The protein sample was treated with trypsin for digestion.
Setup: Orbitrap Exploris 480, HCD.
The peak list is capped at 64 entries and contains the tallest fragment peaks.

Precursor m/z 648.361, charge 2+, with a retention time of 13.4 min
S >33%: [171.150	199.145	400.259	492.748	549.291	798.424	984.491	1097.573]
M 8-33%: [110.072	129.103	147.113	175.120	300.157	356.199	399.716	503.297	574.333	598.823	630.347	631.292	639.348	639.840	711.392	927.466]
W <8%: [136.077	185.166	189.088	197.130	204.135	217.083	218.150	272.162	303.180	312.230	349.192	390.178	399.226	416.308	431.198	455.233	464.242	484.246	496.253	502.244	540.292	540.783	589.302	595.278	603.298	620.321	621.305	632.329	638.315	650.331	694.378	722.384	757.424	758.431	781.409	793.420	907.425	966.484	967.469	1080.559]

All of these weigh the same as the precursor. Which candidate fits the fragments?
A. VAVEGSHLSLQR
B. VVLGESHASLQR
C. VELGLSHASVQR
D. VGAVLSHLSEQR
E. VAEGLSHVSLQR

Option B, VVLGESHASLQR.

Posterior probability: 99%
Assigned peaks: 110.072 = immonium H, 171.150 = a2, 175.120 = y1, 189.088 = ES-CO internal, 199.145 = b2, 217.083 = ES internal, 272.162 = ASL internal, 300.157 = LGE internal, 303.180 = y2, 312.230 = b3, 356.199 = y6++, 399.226 = VLGE internal, 399.716 = y7++, 455.233 = y8-H2O++, 464.242 = y8++, 492.748 = y9++, 503.297 = y4, 540.783 = y10-NH3++, 549.291 = y10++, 574.333 = y5, 598.823 = y11++, 639.348 = precursor-H2O++, 639.840 = precursor-NH3++, 711.392 = y6, 722.384 = b7, 793.420 = b8, 798.424 = y7, 927.466 = y8, 966.484 = y9-H2O, 967.469 = y9-NH3, 984.491 = y9, 1080.559 = y10-NH3, 1097.573 = y10